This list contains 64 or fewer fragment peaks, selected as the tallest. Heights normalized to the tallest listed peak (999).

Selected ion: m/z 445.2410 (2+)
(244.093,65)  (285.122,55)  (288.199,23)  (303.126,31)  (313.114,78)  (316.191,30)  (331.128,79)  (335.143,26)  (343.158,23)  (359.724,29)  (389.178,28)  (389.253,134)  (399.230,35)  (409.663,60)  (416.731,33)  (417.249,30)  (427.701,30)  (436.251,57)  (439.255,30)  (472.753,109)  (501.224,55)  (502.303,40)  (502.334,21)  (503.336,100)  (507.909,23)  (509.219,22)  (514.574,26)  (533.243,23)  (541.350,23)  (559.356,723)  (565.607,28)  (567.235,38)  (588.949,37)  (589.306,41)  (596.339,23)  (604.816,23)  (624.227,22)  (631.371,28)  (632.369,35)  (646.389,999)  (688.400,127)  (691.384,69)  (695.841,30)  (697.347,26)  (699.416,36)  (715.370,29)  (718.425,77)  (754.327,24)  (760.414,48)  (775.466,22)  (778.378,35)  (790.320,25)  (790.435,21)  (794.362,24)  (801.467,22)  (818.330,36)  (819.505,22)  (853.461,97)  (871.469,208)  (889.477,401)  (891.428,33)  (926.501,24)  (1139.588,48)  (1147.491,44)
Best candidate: GDASGLK(+86.04)R [90%]
Error: +1.1 ppm; Intensity explained: 56%; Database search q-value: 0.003
Labelled peaks: 389.253: y2; 502.334: y3; 559.356: y4; 646.389: y5; 416.731: y7++; 244.093: b3; 331.128: b4; 501.224: b6; 715.370: b7; 541.350: y4-H2O; 699.416: y6-H2O; 313.114: b4-H2O; 697.347: b7-H2O; 889.477: parent

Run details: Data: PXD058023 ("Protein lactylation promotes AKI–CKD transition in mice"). The sample under study is from Mus musculus. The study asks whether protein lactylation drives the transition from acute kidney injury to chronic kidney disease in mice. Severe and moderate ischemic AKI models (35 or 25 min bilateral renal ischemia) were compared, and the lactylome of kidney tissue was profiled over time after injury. Conditions of this sample: material: kidney. The peptides come from proteins digested with trypsin. Analysis was carried out on timsTOF Pro. The software merged each recognised isotope cluster into one peak at charge 1.